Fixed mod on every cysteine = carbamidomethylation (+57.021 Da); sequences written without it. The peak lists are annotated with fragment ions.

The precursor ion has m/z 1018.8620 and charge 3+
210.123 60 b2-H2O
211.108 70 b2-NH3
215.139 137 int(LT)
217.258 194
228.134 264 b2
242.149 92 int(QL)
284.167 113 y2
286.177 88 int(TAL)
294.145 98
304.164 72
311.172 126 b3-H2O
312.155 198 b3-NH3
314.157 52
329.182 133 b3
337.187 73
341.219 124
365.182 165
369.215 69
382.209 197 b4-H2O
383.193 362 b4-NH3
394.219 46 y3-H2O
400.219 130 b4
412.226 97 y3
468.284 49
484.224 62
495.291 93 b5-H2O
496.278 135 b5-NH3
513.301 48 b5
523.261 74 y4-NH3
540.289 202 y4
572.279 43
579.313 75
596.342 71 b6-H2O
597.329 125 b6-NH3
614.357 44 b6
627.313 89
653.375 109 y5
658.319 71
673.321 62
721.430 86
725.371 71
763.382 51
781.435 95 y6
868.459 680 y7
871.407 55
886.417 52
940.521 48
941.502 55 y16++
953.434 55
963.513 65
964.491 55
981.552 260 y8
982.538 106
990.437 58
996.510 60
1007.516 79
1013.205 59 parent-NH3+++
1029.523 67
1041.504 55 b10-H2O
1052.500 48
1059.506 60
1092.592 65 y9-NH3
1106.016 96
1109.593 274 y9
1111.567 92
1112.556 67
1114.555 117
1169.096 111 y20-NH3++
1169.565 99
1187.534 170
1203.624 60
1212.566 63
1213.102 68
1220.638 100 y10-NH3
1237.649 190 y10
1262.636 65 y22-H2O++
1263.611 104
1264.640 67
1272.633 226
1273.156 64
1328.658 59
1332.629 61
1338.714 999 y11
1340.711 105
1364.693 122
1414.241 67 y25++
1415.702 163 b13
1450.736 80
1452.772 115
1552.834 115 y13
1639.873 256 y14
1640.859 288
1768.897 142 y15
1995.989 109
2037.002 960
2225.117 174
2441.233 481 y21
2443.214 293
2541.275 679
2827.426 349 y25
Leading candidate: QVTALTSQTENLESTITQQLSQIQQHK (prob. 0.99)
Modifications: none
Chemical formula: C128H216N38O48
Error: +0.4 ppm
Backbone bonds with an ion: 19 of 26
Taxon: Danio rerio
Residues the ladder does not order: Q1-V2, S7-N11, T15-I16, H26-K27

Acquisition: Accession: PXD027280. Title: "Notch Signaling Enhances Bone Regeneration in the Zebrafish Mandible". The biological source of the sample is Danio rerio. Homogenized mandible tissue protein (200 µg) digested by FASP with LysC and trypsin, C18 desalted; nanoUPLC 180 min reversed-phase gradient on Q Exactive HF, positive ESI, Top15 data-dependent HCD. Experimental condition: material: regenerating mandible tissue. Protease: trypsin. Tandem mass spectra were obtained on Q Exactive HF. These are deconvoluted peaks, so an ion of higher charge, the precursor included, can appear at its 1+ m/z.